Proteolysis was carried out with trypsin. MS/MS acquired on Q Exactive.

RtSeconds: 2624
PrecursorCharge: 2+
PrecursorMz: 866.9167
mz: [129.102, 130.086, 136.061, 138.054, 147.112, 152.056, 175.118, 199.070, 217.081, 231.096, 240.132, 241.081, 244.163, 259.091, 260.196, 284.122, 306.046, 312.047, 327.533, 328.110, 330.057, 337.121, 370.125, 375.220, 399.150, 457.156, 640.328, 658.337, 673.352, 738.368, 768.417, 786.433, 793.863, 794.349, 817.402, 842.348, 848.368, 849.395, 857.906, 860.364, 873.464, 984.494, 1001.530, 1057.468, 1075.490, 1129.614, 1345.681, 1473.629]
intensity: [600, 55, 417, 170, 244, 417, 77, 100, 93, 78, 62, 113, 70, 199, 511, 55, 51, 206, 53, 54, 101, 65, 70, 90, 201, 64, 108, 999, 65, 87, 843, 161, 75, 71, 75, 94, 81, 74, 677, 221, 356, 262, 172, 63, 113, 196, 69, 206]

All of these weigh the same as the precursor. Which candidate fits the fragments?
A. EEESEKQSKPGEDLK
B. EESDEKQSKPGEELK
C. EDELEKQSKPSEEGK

Option A.

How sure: confident
Ions assigned:
m/z 147.112: y1
m/z 260.196: y2
m/z 375.220: y3
m/z 658.337: y6
m/z 786.433: y7
m/z 873.464: y8
m/z 1001.530: y9
m/z 1129.614: y10
m/z 1345.681: y12
m/z 673.352: y12^2
m/z 259.091: b2
m/z 860.364: b7
m/z 1075.490: b9
m/z 1473.629: b13
m/z 793.863: b14^2
m/z 129.102: y1-H2O
m/z 130.086: y1-NH3
m/z 640.328: y6-H2O
m/z 768.417: y7-H2O
m/z 984.494: y9-NH3
m/z 241.081: b2-H2O
m/z 370.125: b3-H2O
m/z 457.156: b4-H2O
m/z 842.348: b7-H2O
m/z 1057.468: b9-H2O
m/z 231.096: a2
m/z 857.906: parent-H2O^2
m/z 199.070: int. ES-H2O
m/z 217.081: int. ES
m/z 284.122: int. PGE
m/z 399.150: int. PGED